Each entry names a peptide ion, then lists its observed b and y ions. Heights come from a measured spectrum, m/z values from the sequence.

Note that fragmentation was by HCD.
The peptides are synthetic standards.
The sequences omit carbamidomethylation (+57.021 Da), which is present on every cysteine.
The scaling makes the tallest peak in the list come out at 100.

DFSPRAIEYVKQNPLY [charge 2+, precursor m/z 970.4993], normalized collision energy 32
182.08 <5> (y1)
263.10 <8> (b2)
295.17 <24> (y2)
350.13 <4> (b3)
392.22 <100> (y3)
458.73 <1> (b8++)
506.26 <23> (y4)
540.26 <3> (b9++)
589.80 <1> (b10++)
603.29 <8> (b5)
634.32 <6> (y5)
674.33 <5> (b6)
717.87 <37> (b12++)
762.41 <21> (y6)
774.89 <62> (b13++)
787.41 <17> (b7)
795.94 <5> (y13++)
823.42 <27> (b14++)
839.45 <4> (y14++)
861.48 <5> (y7)
879.96 <29> (b15++)
912.99 <24> (y15++)
916.45 <43> (b8)
1024.55 <4> (y8)
1079.52 <33> (b9)
1153.59 <3> (y9)
1178.58 <78> (b10)
1306.68 <33> (b11)
1434.74 <9> (b12)
1548.78 <6> (b13)

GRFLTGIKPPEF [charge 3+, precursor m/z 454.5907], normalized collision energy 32
166.09 <100> (y1)
214.13 <14> (b2)
288.17 <7> (b5++)
295.13 <1> (y2)
316.68 <1> (b6++)
361.20 <21> (b3)
392.18 <10> (y3)
437.27 <1> (b8++)
474.28 <32> (b4)
485.80 <62> (b9++)
489.23 <72> (y4)
534.32 <5> (b10++)
575.33 <9> (b5)
598.84 <29> (b11++)
617.33 <26> (y5)
632.35 <32> (b6)
730.41 <2> (y6)
745.44 <35> (b7)
787.43 <7> (y7)
873.53 <36> (b8)
888.48 <1> (y8)
970.58 <2> (b9)

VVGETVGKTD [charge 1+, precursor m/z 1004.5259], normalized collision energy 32
256.17 <25> (b3)
363.19 <48> (y3)
385.21 <24> (b4)
420.21 <100> (y4)
486.26 <89> (b5)
519.28 <61> (y5)
620.33 <36> (y6)
770.44 <27> (b8)
806.39 <62> (y8)
871.49 <90> (b9)

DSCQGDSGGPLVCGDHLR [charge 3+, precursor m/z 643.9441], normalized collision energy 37
175.12 <21> (y1)
203.07 <11> (b2)
213.13 <1> (y3++)
288.20 <8> (y2)
299.16 <1> (y5++)
363.10 <7> (b3)
379.17 <8> (y6++)
425.26 <41> (y3)
428.71 <5> (y7++)
485.25 <2> (y8++)
491.16 <1> (b4)
533.78 <17> (y9++)
540.29 <6> (y4)
548.18 <1> (b5)
562.29 <8> (y10++)
590.80 <4> (y11++)
597.31 <31> (y5)
634.31 <6> (y12++)
663.20 <1> (b6)
691.83 <2> (y13++)
720.34 <5> (y14++)
757.34 <100> (y6)
856.41 <52> (y7)
864.28 <2> (b9)
969.49 <11> (y8)
1066.55 <17> (y9)
1123.57 <5> (y10)
1180.59 <5> (y11)
1267.62 <4> (y12)
1382.65 <1> (y13)
1439.67 <1> (y14)

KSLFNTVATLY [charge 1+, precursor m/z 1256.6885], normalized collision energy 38
182.08 <19> (y1)
216.13 <69> (b2)
329.22 <100> (b3)
476.29 <97> (b4)
590.33 <92> (b5)
691.38 <74> (b6)
790.45 <42> (b7)

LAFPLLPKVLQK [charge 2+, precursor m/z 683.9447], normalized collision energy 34
147.11 <8> (y1)
185.13 <37> (b2)
275.17 <4> (y2)
332.20 <7> (b3)
356.74 <3> (y6++)
388.26 <9> (y3)
413.28 <6> (y7++)
429.25 <4> (b4)
469.82 <2> (y8++)
487.32 <7> (y4)
518.35 <68> (y9++)
542.33 <5> (b5)
591.88 <23> (y10++)
615.42 <3> (y5)
627.40 <3> (y11++)
655.42 <3> (b6)
712.47 <100> (y6)
825.56 <30> (y7)
938.64 <16> (y8)
979.63 <1> (b9)
1035.69 <62> (y9)
1092.72 <1> (b10)
1182.76 <5> (y10)
1220.78 <1> (b11)
1253.80 <2> (y11)

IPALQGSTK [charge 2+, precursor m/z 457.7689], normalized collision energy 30
147.11 <3> (y1)
211.14 <4> (b2)
248.16 <2> (y2)
282.18 <4> (b3)
317.18 <1> (y6++)
335.19 <1> (y3)
392.21 <9> (y4)
395.27 <1> (b4)
401.23 <100> (y8++)
520.27 <7> (y5)
523.32 <1> (b5)
633.36 <21> (y6)
704.39 <33> (y7)
801.45 <29> (y8)

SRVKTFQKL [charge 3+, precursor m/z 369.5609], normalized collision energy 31
132.10 <37> (y1)
244.14 <97> (b2)
260.20 <51> (y2)
268.17 <6> (y4++)
286.68 <26> (b5++)
343.21 <40> (b3)
388.26 <11> (y3)
424.24 <11> (b7++)
471.30 <100> (b4)
488.29 <8> (b8++)
510.32 <5> (y8++)
535.32 <17> (y4)
572.35 <13> (b5)
636.37 <5> (y5)
719.42 <18> (b6)
847.48 <21> (b7)